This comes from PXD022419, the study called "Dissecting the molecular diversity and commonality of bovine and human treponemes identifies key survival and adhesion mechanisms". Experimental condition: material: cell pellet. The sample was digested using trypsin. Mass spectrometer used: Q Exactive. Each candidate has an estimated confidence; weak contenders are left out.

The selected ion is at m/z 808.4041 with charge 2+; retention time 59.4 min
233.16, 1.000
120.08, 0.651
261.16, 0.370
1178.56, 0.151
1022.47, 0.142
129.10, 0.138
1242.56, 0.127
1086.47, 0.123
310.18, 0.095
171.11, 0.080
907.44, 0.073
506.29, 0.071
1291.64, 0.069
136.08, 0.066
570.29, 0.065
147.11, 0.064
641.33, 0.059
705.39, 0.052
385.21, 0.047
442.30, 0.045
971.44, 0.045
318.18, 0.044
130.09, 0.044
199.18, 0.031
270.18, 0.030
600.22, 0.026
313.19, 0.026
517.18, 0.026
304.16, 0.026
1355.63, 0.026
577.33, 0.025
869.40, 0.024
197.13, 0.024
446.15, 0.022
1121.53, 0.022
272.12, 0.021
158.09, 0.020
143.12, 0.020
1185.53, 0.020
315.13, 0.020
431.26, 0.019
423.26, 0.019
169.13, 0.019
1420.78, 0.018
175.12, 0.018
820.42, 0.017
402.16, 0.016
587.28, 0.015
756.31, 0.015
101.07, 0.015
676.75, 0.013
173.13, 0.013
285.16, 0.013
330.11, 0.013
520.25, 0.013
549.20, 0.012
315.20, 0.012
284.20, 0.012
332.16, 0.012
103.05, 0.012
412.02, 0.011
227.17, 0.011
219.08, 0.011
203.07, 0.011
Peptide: FIIGVDSDQAM[Oxidation]LYK
P(correct): 99%
Runners-up: nothing close
Modifications: oxidation on M11; Formula: C73H114N16O23S; Calculated mass: 1614.7963 Da; Precursor error: -1.7 ppm; Intensity explained: 87%; Backbone bonds with an ion: 10 of 13; Source protein: ABC transporter substrate-binding protein PnrA-like domain-containing protein (HMPREF9195_01189, A0AA87NRV4); Residues: 243-256
Assignments: 147.11 -> y1, 310.18 -> y2, 423.26 -> y3, 570.29 -> y4, 641.33 -> y5, 971.44 -> y8, 1086.47 -> y9, 1185.53 -> y10, 1242.56 -> y11, 1355.63 -> y12, 261.16 -> b2, 431.26 -> b4, 129.10 -> y1-H2O, 130.09 -> y1-NH3, 506.29 -> y4-CH4SO, 577.33 -> y5-CH4SO, 705.39 -> y6-CH4SO, 907.44 -> y8-CH4SO, 1022.47 -> y9-CH4SO, 1121.53 -> y10-CH4SO, 1178.56 -> y11-CH4SO, 1291.64 -> y12-CH4SO, 233.16 -> a2, 143.12 -> int IG-CO, 171.11 -> int IG, 199.18 -> int II-CO, 203.07 -> int DS, 219.08 -> int AM[Oxidation], 227.17 -> int II, 272.12 -> int GVD, 284.20 -> int IIG, 332.16 -> int AM[Oxidation]L, 385.21 -> int IGVD, 402.16 -> int SDQA, 101.07 -> imm Q, 120.08 -> imm F, 136.08 -> imm Y